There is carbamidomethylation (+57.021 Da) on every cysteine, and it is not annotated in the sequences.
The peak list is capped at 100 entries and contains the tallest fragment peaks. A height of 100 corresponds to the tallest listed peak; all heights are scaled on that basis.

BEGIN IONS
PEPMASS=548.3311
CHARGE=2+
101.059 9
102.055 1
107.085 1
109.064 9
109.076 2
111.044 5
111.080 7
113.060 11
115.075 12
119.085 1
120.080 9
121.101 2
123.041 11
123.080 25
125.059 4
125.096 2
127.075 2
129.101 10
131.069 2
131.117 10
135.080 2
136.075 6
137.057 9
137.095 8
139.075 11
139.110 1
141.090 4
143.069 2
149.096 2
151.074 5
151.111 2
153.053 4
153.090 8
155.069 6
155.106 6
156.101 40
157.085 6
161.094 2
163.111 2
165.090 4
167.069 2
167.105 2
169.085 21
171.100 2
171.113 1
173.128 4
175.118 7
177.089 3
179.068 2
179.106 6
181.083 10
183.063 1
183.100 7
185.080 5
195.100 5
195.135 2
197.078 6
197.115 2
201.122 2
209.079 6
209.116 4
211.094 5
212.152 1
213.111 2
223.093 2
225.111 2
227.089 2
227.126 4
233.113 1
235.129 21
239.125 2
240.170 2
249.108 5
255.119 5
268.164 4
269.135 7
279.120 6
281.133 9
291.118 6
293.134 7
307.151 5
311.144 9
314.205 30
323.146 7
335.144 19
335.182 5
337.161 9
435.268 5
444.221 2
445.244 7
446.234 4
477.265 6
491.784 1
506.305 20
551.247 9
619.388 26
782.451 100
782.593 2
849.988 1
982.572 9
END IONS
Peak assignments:
y1 175.118
y3 435.268
y4 506.305
y5 619.388
y6 782.451
y7 982.572
y7++ 491.784
b2 314.205
b3 477.265
imm. F 120.080
imm. Y 136.075
Best candidate: LK[Lactyl]YLAFLR
Reliability: 75%

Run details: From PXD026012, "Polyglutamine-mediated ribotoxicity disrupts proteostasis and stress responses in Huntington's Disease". The study covers Homo sapiens and Mus musculus. Digestion protease: trypsin. Peaks come from MaxQuant's processed lists, in which most multiply charged fragments are given as 1+.